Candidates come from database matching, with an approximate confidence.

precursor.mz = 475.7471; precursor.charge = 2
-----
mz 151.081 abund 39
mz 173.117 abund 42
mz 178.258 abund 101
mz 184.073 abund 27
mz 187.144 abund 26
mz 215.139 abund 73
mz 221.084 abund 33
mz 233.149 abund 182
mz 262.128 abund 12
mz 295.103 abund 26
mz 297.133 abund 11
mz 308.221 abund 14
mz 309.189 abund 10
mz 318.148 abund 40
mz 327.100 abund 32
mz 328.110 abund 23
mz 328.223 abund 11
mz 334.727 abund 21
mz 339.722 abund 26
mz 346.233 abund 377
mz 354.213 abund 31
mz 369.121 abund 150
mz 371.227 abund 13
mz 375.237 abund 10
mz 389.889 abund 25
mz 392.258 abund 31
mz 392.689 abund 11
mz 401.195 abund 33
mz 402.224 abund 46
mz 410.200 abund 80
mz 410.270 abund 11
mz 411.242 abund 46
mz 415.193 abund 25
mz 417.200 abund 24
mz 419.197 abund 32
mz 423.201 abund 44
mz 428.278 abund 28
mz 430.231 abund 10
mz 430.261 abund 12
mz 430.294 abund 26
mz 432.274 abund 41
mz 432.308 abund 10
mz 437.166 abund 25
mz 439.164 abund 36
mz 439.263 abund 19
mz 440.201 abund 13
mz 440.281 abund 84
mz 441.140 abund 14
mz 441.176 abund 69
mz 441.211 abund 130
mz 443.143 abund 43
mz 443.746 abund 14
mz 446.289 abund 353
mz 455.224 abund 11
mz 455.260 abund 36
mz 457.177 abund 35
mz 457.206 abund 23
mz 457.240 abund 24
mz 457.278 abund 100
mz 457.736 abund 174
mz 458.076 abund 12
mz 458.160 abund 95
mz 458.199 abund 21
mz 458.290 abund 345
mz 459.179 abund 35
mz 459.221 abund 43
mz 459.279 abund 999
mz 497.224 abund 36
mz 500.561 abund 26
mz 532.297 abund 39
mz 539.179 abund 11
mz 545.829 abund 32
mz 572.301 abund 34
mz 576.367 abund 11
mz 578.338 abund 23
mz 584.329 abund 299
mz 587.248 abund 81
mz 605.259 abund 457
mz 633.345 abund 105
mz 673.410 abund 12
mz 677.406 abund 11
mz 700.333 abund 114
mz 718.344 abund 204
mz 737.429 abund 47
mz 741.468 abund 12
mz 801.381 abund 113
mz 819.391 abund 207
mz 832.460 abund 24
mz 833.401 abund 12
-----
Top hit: VAM(+15.99)TGEITL, firm, 99%
PTMs: oxidation on M3
Elemental formula: C40H71N9O15S
Calculated monoisotopic mass: 949.4790 Da
Precursor error: +0.6 ppm
Share of listed intensity explained: 32%
Backbone bonds with an ion: 5 of 8
Taxon: Homo sapiens
Precursor neutral mass: 949.480 Da
Assigned peaks:
- 233.149: y2
- 346.233: y3
- 532.297: y5
- 633.345: y6
- 318.148: b3
- 419.197: b4
- 605.259: b6
- 718.344: b7
- 819.391: b8
- 215.139: y2-H2O
- 328.223: y3-H2O
- 833.401: y8-H2O
- 587.248: b6-H2O
- 700.333: b7-H2O
- 801.381: b8-H2O
- 443.746: prec-CH4SO^2+

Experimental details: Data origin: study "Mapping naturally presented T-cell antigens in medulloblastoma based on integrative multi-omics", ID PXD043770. Source species: Homo sapiens. Sample details: material: brain tumor tissue; clinical group: medulloblastoma; extract: HLA class I immunoprecipitation (W6/32). The peptides were measured without protease digestion. Acquisition details: instrument Orbitrap Fusion Lumos, fragmentation CID.